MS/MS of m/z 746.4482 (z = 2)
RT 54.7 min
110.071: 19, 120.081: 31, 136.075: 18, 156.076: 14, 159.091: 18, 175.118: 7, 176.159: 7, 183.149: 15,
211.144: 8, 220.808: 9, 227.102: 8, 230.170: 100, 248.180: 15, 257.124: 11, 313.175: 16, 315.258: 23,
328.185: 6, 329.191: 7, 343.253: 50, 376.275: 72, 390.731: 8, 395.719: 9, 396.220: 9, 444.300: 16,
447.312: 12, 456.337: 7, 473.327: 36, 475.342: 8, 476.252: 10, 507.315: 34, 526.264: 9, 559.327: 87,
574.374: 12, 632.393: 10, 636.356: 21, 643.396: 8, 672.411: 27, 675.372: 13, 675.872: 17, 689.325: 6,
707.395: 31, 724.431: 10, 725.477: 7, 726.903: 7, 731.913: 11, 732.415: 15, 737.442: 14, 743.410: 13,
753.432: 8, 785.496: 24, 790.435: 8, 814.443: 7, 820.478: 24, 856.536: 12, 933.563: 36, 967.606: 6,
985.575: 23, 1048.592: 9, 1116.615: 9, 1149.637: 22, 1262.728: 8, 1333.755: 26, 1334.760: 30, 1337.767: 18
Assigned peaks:
  230.170 cleaved tag
  315.258 a1+
  343.253 b1+
  376.275 y1+
  444.300 b2+
  507.315 y2+
  559.327 b3+
  636.356 y3+
  672.411 b4+
  707.395 y4+
  737.442 prec-H2O++
  785.496 b5+
  820.478 y5+
  856.536 b6+
  933.563 y6+
  985.575 b7+
  1048.592 y7+
  1116.615 b8+
  1149.637 y8+
Possible sequences: {"(tmt)-LTDILAEMK(tmt)": 0.99}
Precursor error: +2.3 ppm | Intensity explained: 53% | Bond coverage: 8 of 8 | Species: Oceanidesulfovibrio marinus

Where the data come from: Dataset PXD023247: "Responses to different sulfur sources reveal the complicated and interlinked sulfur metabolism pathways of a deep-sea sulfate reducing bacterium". The sample is from Oceanidesulfovibrio marinus. Conditions of this sample: run type: fraction series; strain: CS1; material: cells. Digested with trypsin. Data were collected with HCD fragmentation on Q Exactive Plus.